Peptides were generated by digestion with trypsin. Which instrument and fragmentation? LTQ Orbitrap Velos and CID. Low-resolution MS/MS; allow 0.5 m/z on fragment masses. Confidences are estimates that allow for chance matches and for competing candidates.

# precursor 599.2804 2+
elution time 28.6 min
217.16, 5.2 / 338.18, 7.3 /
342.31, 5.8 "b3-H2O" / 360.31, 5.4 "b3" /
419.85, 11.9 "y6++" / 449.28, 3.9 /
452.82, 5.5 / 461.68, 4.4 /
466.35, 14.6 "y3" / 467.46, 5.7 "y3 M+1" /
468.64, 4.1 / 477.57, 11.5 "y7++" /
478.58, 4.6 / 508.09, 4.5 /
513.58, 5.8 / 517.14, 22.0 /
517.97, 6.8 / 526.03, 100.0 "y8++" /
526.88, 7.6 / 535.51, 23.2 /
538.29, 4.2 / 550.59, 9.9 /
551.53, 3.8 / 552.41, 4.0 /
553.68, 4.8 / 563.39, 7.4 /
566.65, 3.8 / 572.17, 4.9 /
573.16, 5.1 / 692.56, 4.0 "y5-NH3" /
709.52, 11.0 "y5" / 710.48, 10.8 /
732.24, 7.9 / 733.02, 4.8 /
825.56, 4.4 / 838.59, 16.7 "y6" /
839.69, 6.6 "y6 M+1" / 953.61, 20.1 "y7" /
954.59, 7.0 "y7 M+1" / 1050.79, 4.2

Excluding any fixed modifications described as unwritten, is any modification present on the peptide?
No, nothing to report.

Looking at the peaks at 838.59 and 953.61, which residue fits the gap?
The gap amounts to 115.02; the matching residue is aspartate (D) at residue mass 115.03.

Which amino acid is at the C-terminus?
Lysine [K].

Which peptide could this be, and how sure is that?
FPDENEYRK
Assignment confidence: confident, 99%
Runners-up: none

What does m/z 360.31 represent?
The peak at m/z 360.31 is b3: the first 3 residues (FPD), charge 1+.

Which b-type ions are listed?
b3.